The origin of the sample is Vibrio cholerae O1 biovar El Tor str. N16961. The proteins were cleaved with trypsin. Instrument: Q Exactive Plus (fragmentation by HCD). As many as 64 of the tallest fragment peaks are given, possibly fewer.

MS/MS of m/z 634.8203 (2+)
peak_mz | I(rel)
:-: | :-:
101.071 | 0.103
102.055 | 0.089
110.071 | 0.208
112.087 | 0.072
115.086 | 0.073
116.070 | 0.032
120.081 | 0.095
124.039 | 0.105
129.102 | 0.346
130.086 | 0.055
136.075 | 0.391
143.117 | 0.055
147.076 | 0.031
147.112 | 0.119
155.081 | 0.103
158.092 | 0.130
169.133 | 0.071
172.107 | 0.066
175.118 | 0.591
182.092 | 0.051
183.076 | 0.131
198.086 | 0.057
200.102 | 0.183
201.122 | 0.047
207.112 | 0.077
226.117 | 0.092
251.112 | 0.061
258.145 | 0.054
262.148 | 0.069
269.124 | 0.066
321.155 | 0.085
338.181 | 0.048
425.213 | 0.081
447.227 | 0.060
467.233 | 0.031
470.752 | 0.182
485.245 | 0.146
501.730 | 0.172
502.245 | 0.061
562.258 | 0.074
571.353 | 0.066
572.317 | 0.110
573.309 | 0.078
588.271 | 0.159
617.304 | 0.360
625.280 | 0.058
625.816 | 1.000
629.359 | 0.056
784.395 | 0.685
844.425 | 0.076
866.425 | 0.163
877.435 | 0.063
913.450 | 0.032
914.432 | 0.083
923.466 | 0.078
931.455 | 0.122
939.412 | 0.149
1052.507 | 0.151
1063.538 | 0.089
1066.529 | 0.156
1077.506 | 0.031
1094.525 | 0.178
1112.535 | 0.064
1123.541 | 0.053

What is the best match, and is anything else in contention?
* QAERPVYSYR	99%

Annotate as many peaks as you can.
175.118 y1; 338.181 y2; 425.213 y3; 588.271 y4; 784.395 y6; 470.752 y7(2+); 200.102 b2; 485.245 b4; 844.425 b7; 931.455 b8; 1094.525 b9; 158.092 y1-NH3; 321.155 y2-NH3; 923.466 y7-NH3; 1052.507 y8-NH3; 1123.541 y9-NH3; 182.092 b2-H2O; 183.076 b2-NH3; 467.233 b4-H2O; 913.450 b8-H2O; 914.432 b8-NH3; 1077.506 b9-NH3; 101.071 a1; 172.107 a2; 1066.529 a9; 625.816 parent-H2O(2+); 102.055 E immonium; 112.087 R-NH3 immonium; 136.075 Y immonium

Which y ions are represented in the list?
y1, y2, y3, y4, y6 and y7.

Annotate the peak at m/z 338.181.
The peak at m/z 338.181 is assigned to y2, which represents the last 2 residues (YR), charge 1+.

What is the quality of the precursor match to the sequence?
theoretical_mz=634.8227; error=-3.8 ppm.